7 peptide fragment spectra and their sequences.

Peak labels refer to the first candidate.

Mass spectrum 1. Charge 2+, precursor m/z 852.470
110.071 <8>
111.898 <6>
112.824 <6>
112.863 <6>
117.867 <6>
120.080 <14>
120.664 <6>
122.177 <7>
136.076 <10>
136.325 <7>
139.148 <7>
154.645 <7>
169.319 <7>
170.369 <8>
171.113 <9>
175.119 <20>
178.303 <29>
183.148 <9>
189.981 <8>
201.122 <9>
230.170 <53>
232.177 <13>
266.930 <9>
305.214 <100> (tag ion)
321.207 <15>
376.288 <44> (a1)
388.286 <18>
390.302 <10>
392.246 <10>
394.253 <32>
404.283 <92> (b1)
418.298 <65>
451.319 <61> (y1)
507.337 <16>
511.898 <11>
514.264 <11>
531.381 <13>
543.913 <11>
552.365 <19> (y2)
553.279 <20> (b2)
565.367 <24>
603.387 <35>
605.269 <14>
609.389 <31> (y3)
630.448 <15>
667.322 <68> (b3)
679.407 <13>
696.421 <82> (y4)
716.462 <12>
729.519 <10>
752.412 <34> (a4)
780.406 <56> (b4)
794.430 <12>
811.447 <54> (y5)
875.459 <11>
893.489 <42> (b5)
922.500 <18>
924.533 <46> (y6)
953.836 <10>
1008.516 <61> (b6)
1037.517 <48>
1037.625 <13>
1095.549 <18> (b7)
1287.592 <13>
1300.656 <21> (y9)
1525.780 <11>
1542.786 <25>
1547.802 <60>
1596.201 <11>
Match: [+304.2071]-VC[+45.9877]NLIDSGTK[+304.2071]
Assignment confidence: 0.90
Protein: Methylmalonate-semialdehyde/malonate-semialdehyde dehydrogenase [acylating], mitochondrial (Aldh6a1, Q9EQ20)
Taxon: Mus musculus

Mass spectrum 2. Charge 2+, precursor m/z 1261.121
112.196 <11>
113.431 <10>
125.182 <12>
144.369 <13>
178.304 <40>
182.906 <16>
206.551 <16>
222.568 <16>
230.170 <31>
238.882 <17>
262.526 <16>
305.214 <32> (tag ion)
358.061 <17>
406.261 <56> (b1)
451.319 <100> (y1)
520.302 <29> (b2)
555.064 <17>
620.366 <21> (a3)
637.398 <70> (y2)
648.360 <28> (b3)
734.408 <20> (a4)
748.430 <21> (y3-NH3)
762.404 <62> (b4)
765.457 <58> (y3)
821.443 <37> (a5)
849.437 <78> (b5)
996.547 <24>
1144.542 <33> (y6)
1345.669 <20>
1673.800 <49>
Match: [+304.2071]-TNQNSPGSSTVC[+45.9877]TEQWK[+304.2071]
Assignment confidence: 0.90
Protein: Tissue factor (F3, P20352)
Taxon: Mus musculus

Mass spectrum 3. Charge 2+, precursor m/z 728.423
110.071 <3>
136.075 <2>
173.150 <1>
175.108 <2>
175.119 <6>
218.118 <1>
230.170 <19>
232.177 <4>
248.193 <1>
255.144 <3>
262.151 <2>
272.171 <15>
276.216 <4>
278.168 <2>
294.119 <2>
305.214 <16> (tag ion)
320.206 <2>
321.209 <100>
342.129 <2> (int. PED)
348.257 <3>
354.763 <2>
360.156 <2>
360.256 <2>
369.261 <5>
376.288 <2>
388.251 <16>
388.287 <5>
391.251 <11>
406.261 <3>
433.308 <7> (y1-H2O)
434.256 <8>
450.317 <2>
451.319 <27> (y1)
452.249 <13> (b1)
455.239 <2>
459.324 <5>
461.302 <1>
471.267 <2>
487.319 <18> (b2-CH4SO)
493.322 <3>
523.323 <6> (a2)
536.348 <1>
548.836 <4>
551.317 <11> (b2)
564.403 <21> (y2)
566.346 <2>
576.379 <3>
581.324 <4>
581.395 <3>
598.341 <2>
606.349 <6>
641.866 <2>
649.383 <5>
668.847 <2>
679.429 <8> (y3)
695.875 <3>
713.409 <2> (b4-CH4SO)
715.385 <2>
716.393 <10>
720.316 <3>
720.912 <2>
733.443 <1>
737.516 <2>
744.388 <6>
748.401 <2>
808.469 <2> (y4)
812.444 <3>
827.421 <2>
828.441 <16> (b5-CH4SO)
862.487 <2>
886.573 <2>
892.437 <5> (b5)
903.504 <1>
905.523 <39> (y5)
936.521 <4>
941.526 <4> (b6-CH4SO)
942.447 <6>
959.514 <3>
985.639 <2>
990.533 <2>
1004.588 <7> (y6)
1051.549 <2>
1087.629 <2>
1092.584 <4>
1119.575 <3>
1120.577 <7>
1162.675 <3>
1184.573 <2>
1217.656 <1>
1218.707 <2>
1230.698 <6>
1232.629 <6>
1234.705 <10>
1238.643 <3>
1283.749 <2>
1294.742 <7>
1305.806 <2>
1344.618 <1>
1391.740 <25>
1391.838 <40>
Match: [TMTpro]-M[Oxidation]VPEDIK[TMTpro]
Assignment confidence: 0.99
Protein: Putative helicase MOV-10 (Mov10, P23249)
Taxon: Mus musculus
Residues the ladder does not order: none

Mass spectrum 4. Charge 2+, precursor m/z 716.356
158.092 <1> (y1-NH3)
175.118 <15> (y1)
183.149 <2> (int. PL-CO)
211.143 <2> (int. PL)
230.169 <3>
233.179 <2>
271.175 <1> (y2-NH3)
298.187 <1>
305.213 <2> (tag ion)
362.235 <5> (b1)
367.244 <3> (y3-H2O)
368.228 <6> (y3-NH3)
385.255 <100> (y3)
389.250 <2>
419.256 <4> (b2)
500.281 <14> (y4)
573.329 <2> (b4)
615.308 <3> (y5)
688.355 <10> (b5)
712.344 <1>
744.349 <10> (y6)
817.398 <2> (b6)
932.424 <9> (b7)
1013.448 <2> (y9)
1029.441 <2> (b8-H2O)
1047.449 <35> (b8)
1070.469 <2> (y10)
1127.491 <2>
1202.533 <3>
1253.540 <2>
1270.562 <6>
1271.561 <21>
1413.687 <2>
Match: [TMTpro]-GGPGDEDDPLR
Assignment confidence: 0.99
Protein: Band 3 anion transport protein (Slc4a1, P04919)
Taxon: Mus musculus
Residues the ladder does not order: P3-G4, P9-L10

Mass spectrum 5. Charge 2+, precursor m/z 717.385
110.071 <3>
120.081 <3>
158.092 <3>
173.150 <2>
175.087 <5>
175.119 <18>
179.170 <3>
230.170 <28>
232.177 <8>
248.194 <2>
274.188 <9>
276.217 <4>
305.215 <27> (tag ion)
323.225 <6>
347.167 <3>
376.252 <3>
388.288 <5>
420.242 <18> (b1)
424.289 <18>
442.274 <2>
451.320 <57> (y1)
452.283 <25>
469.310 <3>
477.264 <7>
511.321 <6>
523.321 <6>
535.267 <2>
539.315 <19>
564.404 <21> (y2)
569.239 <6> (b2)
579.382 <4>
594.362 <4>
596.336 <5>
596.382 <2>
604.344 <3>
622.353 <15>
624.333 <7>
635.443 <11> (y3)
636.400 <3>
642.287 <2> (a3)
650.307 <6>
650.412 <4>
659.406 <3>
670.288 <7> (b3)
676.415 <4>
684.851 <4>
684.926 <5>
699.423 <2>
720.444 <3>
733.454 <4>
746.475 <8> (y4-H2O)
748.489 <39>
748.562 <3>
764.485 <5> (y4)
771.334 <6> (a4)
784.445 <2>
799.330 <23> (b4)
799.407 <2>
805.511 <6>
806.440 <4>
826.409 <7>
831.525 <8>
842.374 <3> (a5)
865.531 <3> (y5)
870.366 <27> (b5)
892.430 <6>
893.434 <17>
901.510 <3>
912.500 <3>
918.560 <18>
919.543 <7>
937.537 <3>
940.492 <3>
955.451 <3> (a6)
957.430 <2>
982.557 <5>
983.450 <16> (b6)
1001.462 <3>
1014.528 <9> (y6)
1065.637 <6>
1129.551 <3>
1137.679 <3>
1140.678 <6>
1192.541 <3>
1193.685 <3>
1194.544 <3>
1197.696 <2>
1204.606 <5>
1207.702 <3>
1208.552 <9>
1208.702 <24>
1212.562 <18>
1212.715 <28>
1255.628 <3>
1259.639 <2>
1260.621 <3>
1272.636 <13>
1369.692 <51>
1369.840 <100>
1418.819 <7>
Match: [+304.2071]-DC[+45.9877]TEALK[+304.2071]
Assignment confidence: 0.90
Protein: Mitochondrial import receptor subunit TOM34 (Tomm34, Q9CYG7)
Taxon: Mus musculus

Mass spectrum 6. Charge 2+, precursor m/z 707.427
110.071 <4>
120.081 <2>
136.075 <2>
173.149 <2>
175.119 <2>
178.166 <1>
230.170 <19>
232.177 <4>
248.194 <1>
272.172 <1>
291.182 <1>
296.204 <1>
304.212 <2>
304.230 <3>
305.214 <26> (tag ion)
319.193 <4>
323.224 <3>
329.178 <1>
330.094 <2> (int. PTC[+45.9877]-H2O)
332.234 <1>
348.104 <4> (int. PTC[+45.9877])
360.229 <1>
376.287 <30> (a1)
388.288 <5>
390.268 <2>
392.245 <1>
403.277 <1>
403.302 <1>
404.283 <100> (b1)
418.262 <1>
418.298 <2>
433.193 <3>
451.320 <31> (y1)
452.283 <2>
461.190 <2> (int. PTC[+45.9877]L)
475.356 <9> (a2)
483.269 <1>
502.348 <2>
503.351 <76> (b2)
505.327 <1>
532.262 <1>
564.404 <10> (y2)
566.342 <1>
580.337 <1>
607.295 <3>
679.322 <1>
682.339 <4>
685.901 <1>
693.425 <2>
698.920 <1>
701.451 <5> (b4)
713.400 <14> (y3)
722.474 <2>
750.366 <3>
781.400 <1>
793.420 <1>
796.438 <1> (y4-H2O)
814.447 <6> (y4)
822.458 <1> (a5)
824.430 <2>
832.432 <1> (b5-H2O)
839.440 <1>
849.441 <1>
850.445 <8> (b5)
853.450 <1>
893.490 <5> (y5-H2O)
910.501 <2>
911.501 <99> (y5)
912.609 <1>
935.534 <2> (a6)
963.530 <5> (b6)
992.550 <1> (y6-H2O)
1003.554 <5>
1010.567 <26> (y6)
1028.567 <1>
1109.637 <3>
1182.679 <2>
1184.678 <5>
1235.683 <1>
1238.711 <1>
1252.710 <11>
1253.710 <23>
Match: [+304.2071]-VVPTC[+45.9877]LK[+304.2071]
Assignment confidence: 0.90
Protein: Interferon regulatory factor 3 (Irf3, P70671)
Taxon: Mus musculus

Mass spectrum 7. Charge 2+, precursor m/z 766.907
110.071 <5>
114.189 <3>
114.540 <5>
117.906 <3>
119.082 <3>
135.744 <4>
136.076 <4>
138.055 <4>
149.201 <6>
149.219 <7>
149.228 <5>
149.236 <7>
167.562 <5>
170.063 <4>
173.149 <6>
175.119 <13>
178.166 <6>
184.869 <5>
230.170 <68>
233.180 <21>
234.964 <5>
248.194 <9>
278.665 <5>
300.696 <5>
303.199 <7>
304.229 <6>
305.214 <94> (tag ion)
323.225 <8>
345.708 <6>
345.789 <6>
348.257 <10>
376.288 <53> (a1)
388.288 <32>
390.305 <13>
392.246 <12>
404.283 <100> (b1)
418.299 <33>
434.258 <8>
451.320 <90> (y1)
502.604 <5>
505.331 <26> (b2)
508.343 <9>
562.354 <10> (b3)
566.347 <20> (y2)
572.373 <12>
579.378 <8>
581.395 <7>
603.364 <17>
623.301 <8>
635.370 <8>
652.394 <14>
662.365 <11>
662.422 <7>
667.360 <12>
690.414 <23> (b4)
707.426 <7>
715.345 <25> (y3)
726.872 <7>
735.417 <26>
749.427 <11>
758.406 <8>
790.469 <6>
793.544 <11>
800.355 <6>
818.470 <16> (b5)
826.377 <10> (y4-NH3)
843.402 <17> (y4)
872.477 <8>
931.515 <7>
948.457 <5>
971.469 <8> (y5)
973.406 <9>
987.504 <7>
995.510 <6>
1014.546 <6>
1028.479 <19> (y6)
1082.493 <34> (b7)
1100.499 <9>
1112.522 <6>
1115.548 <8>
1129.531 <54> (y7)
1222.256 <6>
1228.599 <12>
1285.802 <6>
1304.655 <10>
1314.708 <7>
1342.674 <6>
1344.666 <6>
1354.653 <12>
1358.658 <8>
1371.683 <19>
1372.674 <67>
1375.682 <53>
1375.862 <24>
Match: [+304.2071]-VTGQQC[+45.9877]DK[+304.2071]
Assignment confidence: 0.90
Protein: Laminin subunit alpha-3 (Lama3, Q61789)
Taxon: Mus musculus

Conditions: Species sampled: Mus musculus. The proteins had been digested by trypsin. Spectrometer: Orbitrap Fusion Lumos.